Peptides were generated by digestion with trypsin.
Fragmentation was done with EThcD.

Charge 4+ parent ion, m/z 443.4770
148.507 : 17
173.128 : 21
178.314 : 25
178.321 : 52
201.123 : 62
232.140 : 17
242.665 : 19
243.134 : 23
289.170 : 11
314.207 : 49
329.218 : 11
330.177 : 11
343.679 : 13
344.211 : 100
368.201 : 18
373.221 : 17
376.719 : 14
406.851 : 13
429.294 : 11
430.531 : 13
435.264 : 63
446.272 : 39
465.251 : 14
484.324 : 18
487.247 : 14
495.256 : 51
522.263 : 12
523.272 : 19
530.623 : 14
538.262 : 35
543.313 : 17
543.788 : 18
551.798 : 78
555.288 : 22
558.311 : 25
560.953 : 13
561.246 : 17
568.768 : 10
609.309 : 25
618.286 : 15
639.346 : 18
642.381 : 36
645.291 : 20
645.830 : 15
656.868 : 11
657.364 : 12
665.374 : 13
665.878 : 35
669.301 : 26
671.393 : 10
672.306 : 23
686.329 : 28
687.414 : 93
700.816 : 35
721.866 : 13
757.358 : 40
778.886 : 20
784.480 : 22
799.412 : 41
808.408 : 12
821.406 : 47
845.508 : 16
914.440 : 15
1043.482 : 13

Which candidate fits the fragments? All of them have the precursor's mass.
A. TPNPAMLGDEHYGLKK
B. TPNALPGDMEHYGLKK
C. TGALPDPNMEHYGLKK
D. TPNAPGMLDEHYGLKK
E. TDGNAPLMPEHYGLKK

D.

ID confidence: 99%
Fragment annotation:
m/z 330.177: c3
m/z 368.201: y9(3+)
m/z 373.221: y6(2+)
m/z 429.294: z4
m/z 487.247: z8(2+)
m/z 495.256: y8(2+)
m/z 538.262: b6
m/z 543.788: z9(2+)
m/z 551.798: y9(2+)
m/z 555.288: c6
m/z 609.309: z10(2+)
m/z 645.830: y11(2+)
m/z 669.301: b7
m/z 672.306: c12(2+)
m/z 686.329: c7
m/z 700.816: c13(2+)
m/z 721.866: z13(2+)
m/z 757.358: c14(2+)
m/z 778.886: z14(2+)
m/z 799.412: c8
m/z 821.406: c15(2+)
m/z 914.440: c9
m/z 1043.482: c10